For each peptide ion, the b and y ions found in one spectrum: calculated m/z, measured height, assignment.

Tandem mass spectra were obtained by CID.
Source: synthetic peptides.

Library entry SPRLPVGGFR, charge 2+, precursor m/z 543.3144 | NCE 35
175.119	15	y1
185.092	4	b2
276.169	2	b5++
316.679	3	y6++
322.187	4	y2
325.703	3	b6++
341.193	20	b3
373.221	4	y7++
379.209	4	y3
382.724	2	b8++
436.230	11	y4
451.272	32	y8++
454.277	15	b4
456.259	10	b9++
499.798	18	y9++
535.299	100	y5
551.330	1	b5
632.352	100	y6
650.398	18	b6
707.420	14	b7
745.436	57	y7
764.441	17	b8
911.510	26	b9

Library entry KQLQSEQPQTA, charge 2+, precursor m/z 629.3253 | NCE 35
191.103	2	y2
370.245	5	b3
416.214	57	y4
470.248	1	b8++
498.303	13	b4
534.278	12	b9++
544.273	13	y5
585.336	61	b5
673.315	2	y6
714.378	21	b6
760.347	16	y7
842.437	100	b7
888.406	6	y8
939.489	4	b8
1001.490	4	y9
1067.548	15	b9

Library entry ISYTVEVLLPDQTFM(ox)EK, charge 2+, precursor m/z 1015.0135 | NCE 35
423.191	6	y3
562.768	6	y9++
564.303	3	b5
570.259	4	y4
671.307	7	y5
693.345	3	b6
782.900	9	y13++
792.414	18	b7
799.365	30	y6
905.498	51	b8
914.392	6	y7
1124.529	100	y9
1237.613	39	y10
1336.682	9	y11
1358.720	1	b12
1459.768	1	b13
1465.724	10	y12
1606.836	1	b14

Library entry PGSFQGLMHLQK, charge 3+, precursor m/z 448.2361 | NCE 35
147.113	5	y1
155.081	5	b2
242.114	5	b3
263.161	10	y4++
275.171	5	y2
328.681	14	y5++
385.223	7	y6++
388.255	15	y3
389.182	8	b4
413.734	11	y7++
477.763	19	y8++
517.241	6	b5
525.314	32	y4
534.768	16	b10++
551.297	13	y9++
574.262	23	b6
594.813	38	y10++
598.798	42	b11++
623.324	100	y11++
656.355	39	y5
687.346	13	b7
769.439	4	y6
818.387	5	b8
826.460	12	y7
954.519	2	y8
955.445	3	b9
1068.530	1	b10

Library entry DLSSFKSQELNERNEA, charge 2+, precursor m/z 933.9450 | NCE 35
316.150	3	b3
511.743	2	b9++
568.285	2	b10++
659.323	2	y11++
678.346	9	b6
689.828	2	b12++
732.327	5	y6
767.878	18	b13++
776.374	26	y13++
819.890	67	y14++
824.900	9	b14++
876.432	100	y15++
889.421	2	b15++
893.436	2	b8
1189.544	25	y10
1551.740	3	y13
1638.772	1	y14

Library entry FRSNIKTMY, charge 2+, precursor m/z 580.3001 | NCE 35
182.081	3	y1
304.177	3	b2
313.122	16	y2
373.719	7	b6++
414.169	6	y3
424.243	26	b7++
489.763	59	b8++
505.252	6	b4
506.766	3	y8++
542.264	13	y4
618.336	36	b5
655.348	2	y5
746.431	100	b6
847.478	18	b7
856.423	3	y7
978.519	3	b8

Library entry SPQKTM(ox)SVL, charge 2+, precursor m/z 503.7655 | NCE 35
185.092	4	b2
231.170	4	y2
313.151	1	b3
318.202	3	y3
345.168	3	b6++
388.684	8	b7++
411.723	21	y7++
438.218	100	b8++
441.246	7	b4
460.250	20	y8++
465.238	2	y4
542.293	3	b5
566.285	4	y5
689.329	12	b6
694.380	12	y6
776.361	11	b7
822.439	11	y7
875.429	17	b8

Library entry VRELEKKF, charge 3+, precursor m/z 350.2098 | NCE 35
147.594	9	y2++
166.086	18	y1
193.113	3	b3++
211.642	13	y3++
249.655	2	b4++
256.177	11	b2
276.163	4	y4++
294.181	17	y2
314.177	15	b5++
332.705	100	y5++
378.224	3	b6++
385.219	70	b3
397.226	1	y6++
422.276	29	y3
442.272	76	b7++
475.277	20	y7++
498.303	31	b4
551.319	14	y4
627.346	41	b5
755.441	31	b6

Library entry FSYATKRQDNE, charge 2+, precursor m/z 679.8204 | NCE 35
235.108	6	b2
262.103	8	y2
377.130	3	y3
398.171	16	b3
427.730	7	b7++
445.720	5	y7++
469.208	15	b4
481.239	18	y8++
491.759	6	b8++
505.189	14	y4
549.272	66	b9++
562.770	77	y9++
570.256	36	b5
606.286	100	y10++
661.290	71	y5
698.351	3	b6
789.385	22	y6
854.452	9	b7
890.433	43	y7
961.470	23	y8
982.510	5	b8
1097.537	23	b9
1124.533	10	y9
1211.565	2	y10

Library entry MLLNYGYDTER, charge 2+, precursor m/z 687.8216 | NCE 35
245.132	15	b2
304.162	1	y2
358.216	12	b3
405.209	12	y3
472.259	11	b4
509.217	2	y8++
520.236	18	y4
565.759	31	y9++
622.301	7	y10++
635.322	31	b5
683.299	4	y5
740.321	100	y6
855.407	4	b7
903.384	46	y7
970.434	5	b8
1017.427	59	y8
1071.482	1	b9
1130.511	48	y9
1200.524	3	b10
1243.595	3	y10

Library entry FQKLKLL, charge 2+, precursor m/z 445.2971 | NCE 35
132.102	3	y1
243.686	2	y4++
245.186	24	y2
259.160	22	b4++
276.134	50	b2
307.734	2	y5++
323.208	4	b5++
371.763	20	y6++
373.281	10	y3
379.750	93	b6++
404.229	8	b3
486.365	21	y4
517.313	17	b4
614.460	100	y5
645.408	25	b5
742.519	5	y6
758.492	19	b6